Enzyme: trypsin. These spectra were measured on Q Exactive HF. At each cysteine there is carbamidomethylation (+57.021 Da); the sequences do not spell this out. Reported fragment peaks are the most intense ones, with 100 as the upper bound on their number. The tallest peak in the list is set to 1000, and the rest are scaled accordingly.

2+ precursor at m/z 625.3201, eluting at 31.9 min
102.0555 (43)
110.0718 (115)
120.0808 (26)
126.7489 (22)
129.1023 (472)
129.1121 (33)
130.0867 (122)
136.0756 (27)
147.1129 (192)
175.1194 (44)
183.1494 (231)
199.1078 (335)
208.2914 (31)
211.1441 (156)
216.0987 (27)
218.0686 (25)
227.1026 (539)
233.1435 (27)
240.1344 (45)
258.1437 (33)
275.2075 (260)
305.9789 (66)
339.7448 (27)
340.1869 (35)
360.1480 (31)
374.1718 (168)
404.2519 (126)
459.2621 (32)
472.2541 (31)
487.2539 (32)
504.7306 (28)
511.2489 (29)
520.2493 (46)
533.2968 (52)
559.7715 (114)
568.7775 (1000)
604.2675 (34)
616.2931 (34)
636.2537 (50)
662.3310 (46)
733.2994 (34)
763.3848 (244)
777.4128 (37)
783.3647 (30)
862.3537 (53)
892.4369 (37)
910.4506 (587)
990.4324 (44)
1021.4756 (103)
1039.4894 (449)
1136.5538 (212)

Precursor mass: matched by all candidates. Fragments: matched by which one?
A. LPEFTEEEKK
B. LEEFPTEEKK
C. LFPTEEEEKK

Final answer: A, LPEFTEEEKK. Series b and y, matched ions: 14 for A, 7 for B and 9 for C.

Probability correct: 99%
Fragment annotation:
Imm-E 102.0555
Imm-F 120.0808
y1-H2O 129.1023
y1-NH3 130.0867
y1 147.1129
a2 183.1494
internal-PE-CO 199.1078
b2 211.1441
internal-PE 227.1026
internal-EK-H2O 240.1344
internal-EK 258.1437
y2 275.2075
b3 340.1869
internal-PEF 374.1718
y3 404.2519
a4 459.2621
b4 487.2539
y8-H2O^2 511.2489
y8^2 520.2493
y4 533.2968
y9-H2O^2 559.7715
y9^2 568.7775
y5 662.3310
internal-PEFTEE 733.2994
y6 763.3848
y7-H2O 892.4369
y7 910.4506
y8-H2O 1021.4756
y8 1039.4894
y9 1136.5538